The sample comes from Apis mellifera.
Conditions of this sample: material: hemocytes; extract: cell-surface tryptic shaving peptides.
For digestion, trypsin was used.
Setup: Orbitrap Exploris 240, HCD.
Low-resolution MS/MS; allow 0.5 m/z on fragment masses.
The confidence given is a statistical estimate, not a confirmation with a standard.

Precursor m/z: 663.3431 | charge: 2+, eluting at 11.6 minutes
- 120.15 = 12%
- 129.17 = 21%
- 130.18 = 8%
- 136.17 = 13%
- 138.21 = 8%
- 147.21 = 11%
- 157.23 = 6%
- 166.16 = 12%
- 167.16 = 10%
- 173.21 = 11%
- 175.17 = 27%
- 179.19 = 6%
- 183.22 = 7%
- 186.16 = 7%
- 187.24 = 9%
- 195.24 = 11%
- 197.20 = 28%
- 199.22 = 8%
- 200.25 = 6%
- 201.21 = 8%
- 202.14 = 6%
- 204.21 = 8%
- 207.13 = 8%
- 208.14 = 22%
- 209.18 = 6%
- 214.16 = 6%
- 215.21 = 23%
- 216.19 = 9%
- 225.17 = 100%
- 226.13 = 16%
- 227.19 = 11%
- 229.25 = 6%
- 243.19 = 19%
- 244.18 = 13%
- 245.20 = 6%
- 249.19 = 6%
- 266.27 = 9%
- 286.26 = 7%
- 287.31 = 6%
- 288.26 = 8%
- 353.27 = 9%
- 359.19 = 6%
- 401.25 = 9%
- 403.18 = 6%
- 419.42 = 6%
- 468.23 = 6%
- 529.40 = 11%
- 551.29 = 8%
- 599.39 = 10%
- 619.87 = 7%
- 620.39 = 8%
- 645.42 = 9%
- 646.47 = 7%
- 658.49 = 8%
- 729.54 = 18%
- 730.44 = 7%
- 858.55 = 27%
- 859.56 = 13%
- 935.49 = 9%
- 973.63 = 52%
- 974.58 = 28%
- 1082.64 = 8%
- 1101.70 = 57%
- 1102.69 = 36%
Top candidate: SHKDEAEQLLR
Chance of being right: 0.99
Next best: -
Mods: none | Error: -1.4 ppm | Explained intensity: 53% | Source protein: Laminin subunit beta-2 (LOC726736, A0A7M7H5U2) | Protein positions: 1467-1477 | Neutral mass: 1324.672 Da
Ions assigned:
- 120.15 = 12% [?]
- 129.17 = 21% [?]
- 130.18 = 8% [?]
- 136.17 = 13% [?]
- 138.21 = 8% [?]
- 147.21 = 11% [?]
- 157.23 = 6% [y1-H2O]
- 166.16 = 12% [?]
- 167.16 = 10% [?]
- 173.21 = 11% [?]
- 175.17 = 27% [y1]
- 179.19 = 6% [?]
- 183.22 = 7% [?]
- 186.16 = 7% [?]
- 187.24 = 9% [?]
- 195.24 = 11% [?]
- 197.20 = 28% [a2]
- 199.22 = 8% [?]
- 200.25 = 6% [?]
- 201.21 = 8% [?]
- 202.14 = 6% [?]
- 204.21 = 8% [?]
- 207.13 = 8% [b2-H2O]
- 208.14 = 22% [?]
- 209.18 = 6% [?]
- 214.16 = 6% [?]
- 215.21 = 23% [?]
- 216.19 = 9% [?]
- 225.17 = 100% [b2]
- 226.13 = 16% [?]
- 227.19 = 11% [?]
- 229.25 = 6% [?]
- 243.19 = 19% [?]
- 244.18 = 13% [?]
- 245.20 = 6% [?]
- 249.19 = 6% [?]
- 266.27 = 9% [?]
- 286.26 = 7% [?]
- 287.31 = 6% [?]
- 288.26 = 8% [y2]
- 353.27 = 9% [b3]
- 359.19 = 6% [?]
- 401.25 = 9% [y3]
- 403.18 = 6% [?]
- 419.42 = 6% [?]
- 468.23 = 6% [b4]
- 529.40 = 11% [y4]
- 551.29 = 8% [y9^2]
- 599.39 = 10% [?]
- 619.87 = 7% [y10^2]
- 620.39 = 8% [?]
- 645.42 = 9% [?]
- 646.47 = 7% [?]
- 658.49 = 8% [y5]
- 729.54 = 18% [y6]
- 730.44 = 7% [y6 13C]
- 858.55 = 27% [y7]
- 859.56 = 13% [y7 13C]
- 935.49 = 9% [?]
- 973.63 = 52% [y8]
- 974.58 = 28% [y8 13C]
- 1082.64 = 8% [?]
- 1101.70 = 57% [y9]
- 1102.69 = 36% [y9 13C]